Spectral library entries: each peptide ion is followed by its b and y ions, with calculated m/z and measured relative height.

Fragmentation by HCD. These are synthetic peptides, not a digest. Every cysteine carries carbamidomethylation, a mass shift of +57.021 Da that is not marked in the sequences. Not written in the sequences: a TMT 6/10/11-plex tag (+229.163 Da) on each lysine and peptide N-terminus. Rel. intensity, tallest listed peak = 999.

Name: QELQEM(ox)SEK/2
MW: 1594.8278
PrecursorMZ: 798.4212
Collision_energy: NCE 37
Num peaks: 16
358.23 659 b1
376.28 649 y1
487.27 999 b2
505.32 340 y2
592.35 410 y3
600.36 569 b3
728.41 589 b4
739.39 70 y4
857.46 579 b5
868.43 60 y5
996.49 60 y6
1004.49 50 b6
1091.52 30 b7
1109.57 50 y7
1220.57 50 b8
1238.61 80 y8

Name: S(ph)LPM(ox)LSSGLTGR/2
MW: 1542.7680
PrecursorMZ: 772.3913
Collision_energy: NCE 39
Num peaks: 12
175.12 939 y1
232.14 410 y2
333.19 230 y3
397.17 999 b1
446.27 60 y4
503.29 430 y5
510.25 130 b2
590.33 460 y6
677.36 420 y7
754.34 50 b4
790.44 430 y8
1034.53 110 y10

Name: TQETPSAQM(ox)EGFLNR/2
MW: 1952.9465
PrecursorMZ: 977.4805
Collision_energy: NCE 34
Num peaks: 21
175.12 549 y1
289.16 140 y2
331.22 749 b1
402.25 110 y3
459.28 480 b2
549.31 50 y4
588.32 999 b3
606.34 709 y5
633.30 20 y11^2+
689.37 919 b4
735.38 120 y6
786.42 10 b5
873.45 110 b6
882.41 20 y7
944.49 200 b7
1010.47 10 y8
1072.55 160 b8
1219.58 10 b9
1265.59 80 y11
1348.63 20 b10
1366.64 30 y12

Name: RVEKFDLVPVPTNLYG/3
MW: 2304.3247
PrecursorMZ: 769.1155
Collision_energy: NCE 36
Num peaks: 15
239.10 170 y2
386.27 20 b1
614.38 80 b3
617.37 819 b6^2+
664.33 30 y6
673.91 390 b7^2+
723.45 919 b8^2+
771.97 470 b9^2+
821.51 999 b10^2+
920.56 110 b12^2+
977.58 380 b13^2+
1034.12 40 b14^2+
1233.74 30 b6
1346.82 30 b7
1445.89 70 b8

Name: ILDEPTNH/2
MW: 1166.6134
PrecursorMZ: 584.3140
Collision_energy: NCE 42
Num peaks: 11
156.08 759 y1
270.12 140 y2
343.25 380 b1
371.17 30 y3
456.34 210 b2
468.22 60 y4
571.37 999 b3
700.41 619 b4
797.46 70 b5
898.51 50 b6
1012.55 30 b7

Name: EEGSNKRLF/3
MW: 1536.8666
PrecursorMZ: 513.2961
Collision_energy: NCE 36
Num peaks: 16
166.09 440 y1
279.17 147 y2
359.21 397 b1
396.77 117 y4^2+
435.27 103 y3
453.79 103 y5^2+
488.26 676 b2
525.82 999 y7^2+
545.28 588 b3
552.31 984 b6^2+
590.34 719 y8^2+
632.31 455 b4
686.90 59 b8^2+
746.35 162 b5
1050.63 73 y7
1179.67 59 y8